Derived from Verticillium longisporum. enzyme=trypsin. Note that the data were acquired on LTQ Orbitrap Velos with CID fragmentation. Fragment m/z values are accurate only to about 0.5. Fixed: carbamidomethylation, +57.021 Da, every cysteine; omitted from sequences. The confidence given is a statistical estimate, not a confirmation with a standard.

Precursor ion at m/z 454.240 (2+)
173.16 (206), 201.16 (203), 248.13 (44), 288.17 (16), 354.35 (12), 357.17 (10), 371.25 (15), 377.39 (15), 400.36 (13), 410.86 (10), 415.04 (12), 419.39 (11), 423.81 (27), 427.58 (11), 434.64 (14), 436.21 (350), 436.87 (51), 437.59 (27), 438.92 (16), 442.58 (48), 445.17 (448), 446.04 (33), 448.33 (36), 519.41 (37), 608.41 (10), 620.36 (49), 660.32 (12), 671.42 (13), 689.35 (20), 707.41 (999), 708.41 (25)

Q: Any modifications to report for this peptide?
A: The answer is no.

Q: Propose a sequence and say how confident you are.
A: {"AESALSTTK": 0.98}

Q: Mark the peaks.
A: y2+ = 248.13; y4+ = 436.21; y6+ = 620.36; y7+ = 707.41; b2+ = 201.16; b7+ = 660.32; a2+ = 173.16; precursor-H2O++ = 445.17; y7+ iso1 = 708.41